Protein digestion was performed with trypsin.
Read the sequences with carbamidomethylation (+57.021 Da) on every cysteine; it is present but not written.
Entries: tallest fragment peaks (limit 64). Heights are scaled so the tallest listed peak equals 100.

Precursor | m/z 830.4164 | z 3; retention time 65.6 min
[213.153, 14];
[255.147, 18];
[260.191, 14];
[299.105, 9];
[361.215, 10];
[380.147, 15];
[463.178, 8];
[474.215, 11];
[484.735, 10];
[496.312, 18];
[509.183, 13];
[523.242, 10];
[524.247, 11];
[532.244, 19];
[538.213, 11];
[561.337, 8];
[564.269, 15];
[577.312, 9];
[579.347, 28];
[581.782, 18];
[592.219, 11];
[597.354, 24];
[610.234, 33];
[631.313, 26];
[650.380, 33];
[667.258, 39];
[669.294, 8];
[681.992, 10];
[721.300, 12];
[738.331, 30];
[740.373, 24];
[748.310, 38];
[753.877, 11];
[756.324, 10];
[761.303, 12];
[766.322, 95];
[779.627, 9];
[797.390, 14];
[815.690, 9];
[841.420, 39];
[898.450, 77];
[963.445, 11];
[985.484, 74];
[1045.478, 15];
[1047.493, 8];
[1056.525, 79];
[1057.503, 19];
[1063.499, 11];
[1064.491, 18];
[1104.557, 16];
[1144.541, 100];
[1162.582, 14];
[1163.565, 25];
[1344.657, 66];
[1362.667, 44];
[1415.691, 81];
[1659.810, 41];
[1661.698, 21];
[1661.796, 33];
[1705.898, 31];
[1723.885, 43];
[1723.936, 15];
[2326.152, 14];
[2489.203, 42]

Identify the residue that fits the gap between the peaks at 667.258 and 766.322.
The interval measures 99.064 and matches valine (V), residue mass 99.068.

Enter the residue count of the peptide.
The peptide is 24 residues long.

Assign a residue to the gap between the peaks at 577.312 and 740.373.
The gap is 163.061, which matches tyrosine (Y), residue mass 163.063.

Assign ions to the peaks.
577.312: y5+, 740.373: y6+, 841.420: y7+, 898.450: y8+, 985.484: y9+, 1056.525: y10+, 1723.936: y17+, 2326.152: y23+, 1163.565: y23++, 380.147: b3+, 509.183: b4+, 610.234: b5+, 667.258: b6+, 766.322: b7+, 1063.499: b10+, 1162.582: b11+, 1362.667: b13+, 484.735: y9-NH3++, 1705.898: y17-H2O+, 1104.557: y22-NH3++, 592.219: b5-H2O+, 748.310: b7-H2O+, 1045.478: b10-H2O+, 1144.541: b11-H2O+, 1344.657: b13-H2O+, 1415.691: b14-H2O+, 738.331: a7+, 496.312: int(PVTVV)

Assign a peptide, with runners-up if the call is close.
YTDETGVPVTVVTAASGTYESTLK
Posterior probability: 99%

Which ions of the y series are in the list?
y5, y6, y7, y8, y9, y10, y17 and y23.

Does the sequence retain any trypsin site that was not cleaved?
The peptide contains none.

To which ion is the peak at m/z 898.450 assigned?
That's y8+ at m/z 898.450, in other words the last 8 residues (GTYESTLK), charge 1+.